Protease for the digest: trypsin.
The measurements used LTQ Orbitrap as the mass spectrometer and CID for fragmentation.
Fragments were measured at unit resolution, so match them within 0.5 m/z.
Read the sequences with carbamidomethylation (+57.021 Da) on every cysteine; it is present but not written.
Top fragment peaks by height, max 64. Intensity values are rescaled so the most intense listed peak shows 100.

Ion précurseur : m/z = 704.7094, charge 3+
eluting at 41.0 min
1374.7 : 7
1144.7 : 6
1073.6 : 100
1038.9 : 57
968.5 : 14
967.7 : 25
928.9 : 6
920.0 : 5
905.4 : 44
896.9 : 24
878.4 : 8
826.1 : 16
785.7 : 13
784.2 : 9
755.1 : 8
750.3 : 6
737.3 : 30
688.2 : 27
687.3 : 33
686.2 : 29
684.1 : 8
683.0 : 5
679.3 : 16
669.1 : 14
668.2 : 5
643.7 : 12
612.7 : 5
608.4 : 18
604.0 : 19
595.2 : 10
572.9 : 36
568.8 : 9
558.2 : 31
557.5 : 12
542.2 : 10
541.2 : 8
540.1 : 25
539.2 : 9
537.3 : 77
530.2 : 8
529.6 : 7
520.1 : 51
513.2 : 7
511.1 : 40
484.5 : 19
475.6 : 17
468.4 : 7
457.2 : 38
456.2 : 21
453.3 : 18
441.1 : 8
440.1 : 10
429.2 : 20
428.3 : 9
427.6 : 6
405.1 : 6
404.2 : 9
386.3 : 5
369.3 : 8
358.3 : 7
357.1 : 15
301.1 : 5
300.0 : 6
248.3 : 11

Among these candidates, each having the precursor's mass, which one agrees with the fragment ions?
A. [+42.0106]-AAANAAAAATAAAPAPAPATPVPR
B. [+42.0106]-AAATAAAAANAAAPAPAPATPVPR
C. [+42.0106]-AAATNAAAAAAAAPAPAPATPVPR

C ([+42.0106]-AAATNAAAAAAAAPAPAPATPVPR). Counting the matched b and y ions gives 17 for A, 19 for B and 24 for C.

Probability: 0.99
Interpreted peaks:
357.1	b4
369.3	y7++
453.3	y9++ or b5-H2O
468.4	y4
475.6	b12-H2O++
484.5	b12++
511.1	b13-H2O++
520.1	b13++
537.3	y11++
542.2	b6
568.8	b14++
572.9	y12++
595.2	b7-H2O or b15-H2O++
608.4	y13++
643.7	y14++ or b16-H2O++
679.3	y15++ or b17-H2O++
684.1	b8
737.3	y7
750.3	y17++
755.1	b9
878.4	y20++
905.4	y9
920.0	y21-H2O++
928.9	y21++
968.5	b12
1073.6	y11
1144.7	y12